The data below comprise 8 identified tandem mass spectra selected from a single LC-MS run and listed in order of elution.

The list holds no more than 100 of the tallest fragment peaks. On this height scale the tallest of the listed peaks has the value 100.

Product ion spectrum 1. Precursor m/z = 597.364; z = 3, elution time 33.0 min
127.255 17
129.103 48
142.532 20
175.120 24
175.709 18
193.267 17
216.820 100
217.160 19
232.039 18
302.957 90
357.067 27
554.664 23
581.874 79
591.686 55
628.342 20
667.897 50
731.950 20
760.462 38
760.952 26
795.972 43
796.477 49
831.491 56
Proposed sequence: KAAGKGDVPTKRPPVLR, probability 0.90
Calculated mass: 1789.0686 Da
Matched intensity: 53%
Ions assigned:
| m/z | ion |
|---|---|
| 581.874 | y10 2+ |
| 831.491 | y16 2+ |
| 591.686 | precursor-NH3 3+ |
| 667.897 | y12 2+ |
| 796.477 | y15 2+ iso1 |
| 795.972 | y15 2+ |
| 760.462 | y14 2+ |
| 175.120 | y1 |
| 554.664 | y16 3+ |
| 628.342 | b7 |
| 731.950 | y13 2+ |

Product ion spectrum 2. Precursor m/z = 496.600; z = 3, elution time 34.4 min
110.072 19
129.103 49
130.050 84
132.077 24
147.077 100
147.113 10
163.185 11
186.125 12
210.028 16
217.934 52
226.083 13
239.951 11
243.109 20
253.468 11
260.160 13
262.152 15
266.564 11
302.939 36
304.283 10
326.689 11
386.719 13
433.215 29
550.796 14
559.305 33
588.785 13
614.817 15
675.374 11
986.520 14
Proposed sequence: NQKSSLKGAEGQLQ, probability 0.90
Calculated mass: 1486.7740 Da
Matched intensity: 45%
Ions assigned:
| m/z | ion |
|---|---|
| 147.077 | y1 |
| 130.050 | y1-NH3 |
| 559.305 | y11 2+ |
| 243.109 | b2 |
| 614.817 | b12 2+ |
| 550.796 | b11 2+ |
| 226.083 | b2-NH3 |
| 260.160 | y2 |
| 186.125 | internal KG |

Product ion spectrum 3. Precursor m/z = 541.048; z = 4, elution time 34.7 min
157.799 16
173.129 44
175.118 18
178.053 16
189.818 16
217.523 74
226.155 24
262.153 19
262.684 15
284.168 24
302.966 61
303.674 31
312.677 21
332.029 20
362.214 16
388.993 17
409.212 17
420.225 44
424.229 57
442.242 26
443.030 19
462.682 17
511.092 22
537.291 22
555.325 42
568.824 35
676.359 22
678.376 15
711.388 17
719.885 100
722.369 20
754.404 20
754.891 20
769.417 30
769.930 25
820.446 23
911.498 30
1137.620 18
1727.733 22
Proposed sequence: KSAHVTVSGGTPKGEAVLGTHK, probability 0.99
Calculated mass: 2160.1651 Da
Matched intensity: 47%
Ions assigned:
| m/z | ion |
|---|---|
| 719.885 | y15 2+ |
| 424.229 | b4 |
| 555.325 | y5 |
| 568.824 | y11 2+ |
| 303.674 | b6-H2O 2+ |
| 769.417 | y16 2+ |
| 911.498 | y9 |
| 442.242 | y4 |
| 226.155 | internal PK |
| 284.168 | y2 |
| 676.359 | y14 2+ |
| 312.677 | b6 2+ |
| 754.404 | b16 2+ |
| 262.153 | b5 2+ |
| 362.214 | b7 2+ |
| 678.376 | y21 3+ |

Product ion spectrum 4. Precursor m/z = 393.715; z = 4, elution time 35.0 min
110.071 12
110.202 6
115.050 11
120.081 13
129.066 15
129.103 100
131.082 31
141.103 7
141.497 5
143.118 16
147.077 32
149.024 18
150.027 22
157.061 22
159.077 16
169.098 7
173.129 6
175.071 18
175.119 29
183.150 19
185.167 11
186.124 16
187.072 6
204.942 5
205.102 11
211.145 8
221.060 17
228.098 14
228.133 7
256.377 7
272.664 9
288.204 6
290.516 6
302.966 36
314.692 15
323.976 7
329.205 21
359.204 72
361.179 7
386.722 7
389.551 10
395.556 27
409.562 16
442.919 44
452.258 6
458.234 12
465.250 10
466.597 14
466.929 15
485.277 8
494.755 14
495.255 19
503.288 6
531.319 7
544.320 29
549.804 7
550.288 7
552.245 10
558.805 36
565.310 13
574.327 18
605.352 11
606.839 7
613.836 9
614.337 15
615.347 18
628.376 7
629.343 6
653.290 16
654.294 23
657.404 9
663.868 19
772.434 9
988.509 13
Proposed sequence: SSAPLKSEDLGKPSR, probability 0.99
Calculated mass: 1570.8315 Da
Matched intensity: 39%
Ions assigned:
| m/z | ion |
|---|---|
| 359.204 | y3 |
| 442.919 | y12 3+ |
| 558.805 | y10 2+ |
| 147.077 | a2 |
| 544.320 | y5 |
| 175.119 | y1 |
| 157.061 | b2-H2O |
| 329.205 | y6 2+ |
| 663.868 | y12 2+ |
| 175.071 | b2 |
| 615.347 | y11 2+ |
| 466.929 | y13 3+ iso1 |
| 466.597 | y13 3+ |
| 494.755 | y9 2+ |
| 228.098 | b3-H2O |
| 988.509 | y9 |
| 657.404 | y6 |
| 272.664 | y5 2+ |
| 772.434 | y7 |
| 386.722 | y7 2+ |
| 549.804 | y10-H2O 2+ |
| 606.839 | y11-NH3 2+ |
| 550.288 | y10-NH3 2+ |

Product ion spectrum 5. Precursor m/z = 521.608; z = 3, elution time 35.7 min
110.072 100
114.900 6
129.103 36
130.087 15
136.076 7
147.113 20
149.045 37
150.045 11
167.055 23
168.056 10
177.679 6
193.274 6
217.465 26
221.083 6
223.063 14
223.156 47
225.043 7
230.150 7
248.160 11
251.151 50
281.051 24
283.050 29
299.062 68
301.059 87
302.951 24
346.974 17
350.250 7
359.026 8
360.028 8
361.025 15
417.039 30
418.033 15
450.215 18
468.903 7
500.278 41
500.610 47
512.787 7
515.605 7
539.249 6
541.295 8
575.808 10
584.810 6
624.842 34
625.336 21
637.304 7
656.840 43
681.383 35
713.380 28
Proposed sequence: HLYLRGGAGVGSM[+15.9949]TK, probability 0.99
Calculated mass: 1561.8035 Da
Matched intensity: 51%
Ions assigned:
| m/z | ion |
|---|---|
| 110.072 | immonium H |
| 251.151 | b2 |
| 500.610 | precursor-CH4SO 3+ iso1 |
| 223.156 | a2 |
| 656.840 | y13 2+ |
| 500.278 | precursor-CH4SO 3+ |
| 129.103 | y1-H2O |
| 681.383 | y14-CH4SO 2+ |
| 624.842 | y13-CH4SO 2+ |
| 713.380 | y14 2+ |
| 147.113 | y1 |
| 130.087 | y1-NH3 |
| 248.160 | y2 |
| 575.808 | b12-H2O 2+ |
| 541.295 | b11 2+ |
| 230.150 | y2-H2O |
| 512.787 | b10 2+ |
| 515.605 | precursor-H2O 3+ |
| 136.076 | immonium Y |
| 584.810 | b12 2+ |
| 539.249 | y5 |

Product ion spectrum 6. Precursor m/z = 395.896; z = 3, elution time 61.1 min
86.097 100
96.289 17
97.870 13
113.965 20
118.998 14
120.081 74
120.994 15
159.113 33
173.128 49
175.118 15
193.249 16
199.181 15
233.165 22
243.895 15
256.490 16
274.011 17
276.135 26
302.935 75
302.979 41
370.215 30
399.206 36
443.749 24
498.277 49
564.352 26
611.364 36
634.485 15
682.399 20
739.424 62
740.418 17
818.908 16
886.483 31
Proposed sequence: VSLFGALVHSR, probability 0.99
Calculated mass: 1184.6666 Da
Matched intensity: 56%
Ions assigned:
| m/z | ion |
|---|---|
| 86.097 | immonium L/I |
| 120.081 | immonium F |
| 739.424 | y7 |
| 498.277 | y4 |
| 399.206 | y3 |
| 611.364 | y5 |
| 159.113 | a2 |
| 886.483 | y8 |
| 370.215 | y7 2+ |
| 276.135 | internal FGA |
| 443.749 | y8 2+ |
| 682.399 | y6 |
| 175.118 | y1 |

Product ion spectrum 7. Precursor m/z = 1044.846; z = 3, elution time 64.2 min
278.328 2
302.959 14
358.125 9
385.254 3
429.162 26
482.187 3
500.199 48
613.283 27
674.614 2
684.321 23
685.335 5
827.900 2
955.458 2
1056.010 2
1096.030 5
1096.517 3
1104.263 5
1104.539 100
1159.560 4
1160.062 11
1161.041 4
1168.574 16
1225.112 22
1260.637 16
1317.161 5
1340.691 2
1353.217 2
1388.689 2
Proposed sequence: [+42.0106]-ADEAALALQPGGSPSAAGADREAASSPAGEPLR, probability 0.90
Calculated mass: 3131.5119 Da
Matched intensity: 89%
Ions assigned:
| m/z | ion |
|---|---|
| 1104.539 | y24 2+ |
| 500.199 | b5 |
| 613.283 | b6 |
| 429.162 | b4 |
| 684.321 | b7 |
| 1225.112 | y26 2+ |
| 1168.574 | y25 2+ |
| 1260.637 | y27 2+ |
| 1160.062 | y25-NH3 2+ |
| 358.125 | b3 |
| 1317.161 | y28 2+ |
| 1096.030 | y24-NH3 2+ |
| 1159.560 | y25-H2O 2+ |
| 385.254 | y3 |
| 482.187 | b5-H2O |
| 1340.691 | y13 |
| 955.458 | y20 2+ |
| 827.900 | y17 2+ |
| 1056.010 | y23 2+ |

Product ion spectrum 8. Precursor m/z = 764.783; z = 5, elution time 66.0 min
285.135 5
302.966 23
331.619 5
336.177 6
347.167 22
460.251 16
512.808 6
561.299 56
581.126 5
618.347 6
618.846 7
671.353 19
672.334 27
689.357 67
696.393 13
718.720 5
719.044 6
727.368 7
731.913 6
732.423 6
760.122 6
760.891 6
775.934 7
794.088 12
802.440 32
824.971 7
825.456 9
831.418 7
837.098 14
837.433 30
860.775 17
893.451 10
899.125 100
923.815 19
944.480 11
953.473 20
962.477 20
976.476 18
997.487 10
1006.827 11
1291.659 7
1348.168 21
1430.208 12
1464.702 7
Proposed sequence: KLLLFDRHPDGVASVSFRDPEEADYC[+57.0215]IQTLDGR, probability 0.90
Calculated mass: 3818.8686 Da
Matched intensity: 70%
Ions assigned:
| m/z | ion |
|---|---|
| 899.125 | b24 3+ |
| 689.357 | y6 |
| 561.299 | y5 |
| 802.440 | y7 |
| 837.433 | b22 3+ iso1 |
| 672.334 | y6-NH3 |
| 347.167 | y3 |
| 1348.168 | b24 2+ |
| 953.473 | b25 3+ |
| 962.477 | y8 |
| 860.775 | b23 3+ |
| 460.251 | y4 |
| 837.098 | b22 3+ |
| 696.393 | b12 2+ |
| 794.088 | b21 3+ |
| 1006.827 | b26 3+ |
| 618.846 | b10 2+ iso1 |
| 731.913 | b13 2+ |
| 336.177 | y6-H2O 2+ |
| 618.347 | b10 2+ |
| 718.720 | b19 3+ |

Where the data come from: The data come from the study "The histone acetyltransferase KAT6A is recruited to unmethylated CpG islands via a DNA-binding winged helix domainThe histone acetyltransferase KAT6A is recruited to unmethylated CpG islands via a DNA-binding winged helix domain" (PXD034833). The sample originates from Homo sapiens. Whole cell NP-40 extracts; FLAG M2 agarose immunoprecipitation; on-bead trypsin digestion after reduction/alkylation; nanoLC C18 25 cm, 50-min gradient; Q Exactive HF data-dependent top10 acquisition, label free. Conditions of this sample: strain: HEK293; material: cells; extract: FLAG immunoprecipitation. Enzymatic digestion was performed using trypsin. Acquisition details: instrument Q Exactive HF, fragmentation HCD.